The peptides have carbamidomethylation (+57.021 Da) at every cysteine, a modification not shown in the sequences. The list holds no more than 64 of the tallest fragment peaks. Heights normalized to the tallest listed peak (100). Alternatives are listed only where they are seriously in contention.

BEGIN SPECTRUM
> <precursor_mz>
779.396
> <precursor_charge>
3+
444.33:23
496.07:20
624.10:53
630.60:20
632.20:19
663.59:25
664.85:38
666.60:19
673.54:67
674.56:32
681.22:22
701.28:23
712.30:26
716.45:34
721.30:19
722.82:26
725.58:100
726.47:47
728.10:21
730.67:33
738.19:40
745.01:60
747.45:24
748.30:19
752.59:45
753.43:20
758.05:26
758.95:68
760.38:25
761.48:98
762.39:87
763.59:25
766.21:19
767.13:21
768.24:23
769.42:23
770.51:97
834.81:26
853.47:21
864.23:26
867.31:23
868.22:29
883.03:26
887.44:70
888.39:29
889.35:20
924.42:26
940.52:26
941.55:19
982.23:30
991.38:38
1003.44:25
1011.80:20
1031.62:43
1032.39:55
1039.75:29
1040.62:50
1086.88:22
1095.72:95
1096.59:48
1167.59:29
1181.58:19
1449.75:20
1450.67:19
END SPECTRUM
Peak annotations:
| m/z | ion |
|---|---|
| 716.45 | y(6) |
| 991.38 | y(8) +QM(+15.99) |
| 1449.75 | y(12) |
| 725.58 | y(12)++ |
| 853.47 | y(14)++ +QQ |
| 887.44 | b(7) |
| 444.33 | b(7)++ |
| 624.10 | b(10)++ +PDF |
| 673.54 | b(11)++ +V |
| 867.31 | b(14)++ +QM(+15.99)L |
| 924.42 | b(15)++ +N |
| 982.23 | b(16)++ +D |
| 1031.62 | b(17)++ +V |
| 1095.72 | b(18)++ +Q |
| 888.39 | b(7) isotope |
| 1450.67 | y(12) isotope |
What it could be:
1. TRPYLQQPDFVQM(+15.99)LNDVQK - very strong
PTMs: oxidation on M13; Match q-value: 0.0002

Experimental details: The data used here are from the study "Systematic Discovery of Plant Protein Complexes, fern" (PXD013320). Sample source (organism): Ceratopteris richardii. Conditions of this sample: run type: fraction series; material: frond extract; extract: native extract, size exclusion chromatography. Digest: trypsin. Instrument = Orbitrap Fusion. Expect fragment mass errors of up to 0.5 m/z.